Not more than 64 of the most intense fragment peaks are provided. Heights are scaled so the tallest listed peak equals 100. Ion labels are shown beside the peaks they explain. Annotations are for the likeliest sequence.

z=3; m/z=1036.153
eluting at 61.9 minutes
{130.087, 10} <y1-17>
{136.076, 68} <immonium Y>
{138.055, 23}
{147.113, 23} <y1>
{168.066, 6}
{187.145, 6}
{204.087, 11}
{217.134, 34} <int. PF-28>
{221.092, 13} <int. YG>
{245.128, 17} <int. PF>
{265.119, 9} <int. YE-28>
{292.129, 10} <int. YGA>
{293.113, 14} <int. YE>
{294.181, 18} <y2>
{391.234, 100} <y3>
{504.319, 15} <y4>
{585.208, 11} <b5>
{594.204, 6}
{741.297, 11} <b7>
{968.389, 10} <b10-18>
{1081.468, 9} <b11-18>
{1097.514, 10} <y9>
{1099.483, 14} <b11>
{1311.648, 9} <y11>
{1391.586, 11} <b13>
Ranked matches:
  TDC(cam)HAGVSGTIYEYGALTIDGEEYIPFK: good
Elemental formula: C139H204N32O47S
Share of listed intensity explained: 89%
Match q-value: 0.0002
Species: Equus caballus
Precursor neutral mass: 3105.437 Da

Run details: The sample was sourced from Equus caballus. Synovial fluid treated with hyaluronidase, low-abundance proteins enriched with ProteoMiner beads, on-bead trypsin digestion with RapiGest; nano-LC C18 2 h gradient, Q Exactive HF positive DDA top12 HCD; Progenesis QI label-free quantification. The sample: material: synovial fluid; health: osteochondrosis; extract: ProteoMiner low-abundance protein enrichment, on-bead tryptic digest. The peptides result from digestion with trypsin.